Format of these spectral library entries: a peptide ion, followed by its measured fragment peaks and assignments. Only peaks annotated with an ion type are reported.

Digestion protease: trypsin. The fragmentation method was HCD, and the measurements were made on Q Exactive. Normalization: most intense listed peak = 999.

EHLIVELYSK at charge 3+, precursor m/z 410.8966
216.13 (106) y2-H2O
234.15 (456) y2
249.10 (341) b2-H2O
267.11 (570) b2
362.18 (302) b3-H2O
380.19 (999) b3
397.21 (289) y3
465.28 (52) a4
475.27 (65) b4-H2O
493.28 (206) b4
510.29 (123) y4
564.35 (22) a5
592.35 (65) b5
621.32 (94) y5-H2O
639.34 (89) y5
How sure: 0.99